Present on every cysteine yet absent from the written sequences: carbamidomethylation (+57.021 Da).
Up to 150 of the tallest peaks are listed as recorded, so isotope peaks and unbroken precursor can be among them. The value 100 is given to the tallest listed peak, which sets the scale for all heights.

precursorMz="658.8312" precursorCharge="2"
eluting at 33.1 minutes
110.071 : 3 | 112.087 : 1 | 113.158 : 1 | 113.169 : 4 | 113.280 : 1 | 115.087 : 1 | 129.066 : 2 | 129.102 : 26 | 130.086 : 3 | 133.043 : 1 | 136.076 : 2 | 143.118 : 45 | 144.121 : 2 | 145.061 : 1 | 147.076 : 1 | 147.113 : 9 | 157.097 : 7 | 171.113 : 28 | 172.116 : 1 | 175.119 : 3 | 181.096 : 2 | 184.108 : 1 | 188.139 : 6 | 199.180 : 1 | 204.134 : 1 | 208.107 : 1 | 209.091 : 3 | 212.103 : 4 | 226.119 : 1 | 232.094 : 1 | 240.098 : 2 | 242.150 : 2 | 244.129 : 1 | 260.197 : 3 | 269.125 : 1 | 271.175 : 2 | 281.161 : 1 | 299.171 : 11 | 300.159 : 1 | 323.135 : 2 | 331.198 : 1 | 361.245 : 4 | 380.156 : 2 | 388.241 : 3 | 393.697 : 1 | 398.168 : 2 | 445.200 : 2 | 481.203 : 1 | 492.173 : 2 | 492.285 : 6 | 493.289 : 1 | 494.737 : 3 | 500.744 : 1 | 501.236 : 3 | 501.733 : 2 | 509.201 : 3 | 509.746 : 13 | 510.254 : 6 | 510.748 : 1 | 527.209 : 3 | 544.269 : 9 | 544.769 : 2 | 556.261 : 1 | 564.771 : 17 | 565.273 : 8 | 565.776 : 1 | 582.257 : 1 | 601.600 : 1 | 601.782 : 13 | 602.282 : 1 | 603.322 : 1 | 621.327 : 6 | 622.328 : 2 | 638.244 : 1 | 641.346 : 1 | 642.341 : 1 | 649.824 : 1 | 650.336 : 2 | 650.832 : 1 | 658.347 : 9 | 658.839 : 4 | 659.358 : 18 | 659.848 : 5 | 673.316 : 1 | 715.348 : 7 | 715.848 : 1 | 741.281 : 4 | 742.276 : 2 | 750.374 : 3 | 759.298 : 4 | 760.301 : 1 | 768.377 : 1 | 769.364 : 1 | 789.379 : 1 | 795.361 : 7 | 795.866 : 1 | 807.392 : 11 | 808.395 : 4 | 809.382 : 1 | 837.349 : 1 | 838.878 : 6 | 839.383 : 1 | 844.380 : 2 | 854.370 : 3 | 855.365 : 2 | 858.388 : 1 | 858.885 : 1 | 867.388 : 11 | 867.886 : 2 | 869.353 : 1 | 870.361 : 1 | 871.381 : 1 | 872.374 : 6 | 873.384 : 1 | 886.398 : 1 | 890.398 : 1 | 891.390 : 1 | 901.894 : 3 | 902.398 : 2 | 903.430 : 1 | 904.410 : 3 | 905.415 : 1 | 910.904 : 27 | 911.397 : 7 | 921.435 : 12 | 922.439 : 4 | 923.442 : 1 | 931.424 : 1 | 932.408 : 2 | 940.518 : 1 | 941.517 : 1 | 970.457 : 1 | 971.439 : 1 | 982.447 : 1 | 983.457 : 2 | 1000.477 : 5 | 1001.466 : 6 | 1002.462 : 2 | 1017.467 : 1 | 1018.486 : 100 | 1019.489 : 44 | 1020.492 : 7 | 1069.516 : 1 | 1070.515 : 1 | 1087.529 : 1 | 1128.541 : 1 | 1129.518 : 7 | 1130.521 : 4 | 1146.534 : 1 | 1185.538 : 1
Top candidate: GLQPNGEEMTLK [very high, 99%]
Mods: none | Chemical formula: C55H93N15O20S | Calculated mass: 1315.6442 Da | Explained intensity: 61% | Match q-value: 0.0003 | Precursor neutral mass: 1315.648 Da | Peptide ends: one end was not made by the enzyme | Residues the ladder does not order: G1-L2
Fragment ions:
- 147.113: y1
- 260.197: y2
- 361.245: y3
- 492.285: y4
- 621.327: y5
- 750.374: y6
- 807.392: y7
- 921.435: y8
- 1018.486: y9
- 509.746: y9++
- 1146.534: y10
- 171.113: b2
- 299.171: b3
- 129.102: y1-H2O
- 130.086: y1-NH3
- 603.322: y5-H2O
- 789.379: y7-H2O
- 903.430: y8-H2O
- 904.410: y8-NH3
- 1000.477: y9-H2O
- 1001.466: y9-NH3
- 500.744: y9-H2O++
- 501.236: y9-NH3++
- 1128.541: y10-H2O
- 1129.518: y10-NH3
- 564.771: y10-H2O++
- 281.161: b3-H2O
- 143.118: a2
- 271.175: a3
- 649.824: precursor-H2O++
- 184.108: internal PN-CO
- 212.103: internal PN
- 226.119: internal QP
- 242.150: internal LQ
- 269.125: internal PNG
- 398.168: internal PNGE
- 527.209: internal PNGEE
- 144.121: a2 M+1
- 172.116: b2 M+1
- 493.289: y4 M+1
- 501.733: y9-NH3++ M+1
- 565.273: y10-H2O++ M+1
- 565.776: y10-H2O++ M+2
- 622.328: y5 M+1
- 808.395: y7 M+1
- 905.415: y8-NH3 M+1
- 922.439: y8 M+1
- 923.442: y8 M+2
- 1002.462: y9-NH3 M+1
- 1019.489: y9 M+1
- 1020.492: y9 M+2
- 1130.521: y10-NH3 M+1

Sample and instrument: Species in the dataset: Homo sapiens and Mus musculus. Sample conditions: strain: C57BL/6; material: cerebellum; genotype: Sacs knockout; extract: whole tissue lysate (8 M urea); method: Orbitrap Exploris 480. The protease here was trypsin. Fragmentation mode: HCD.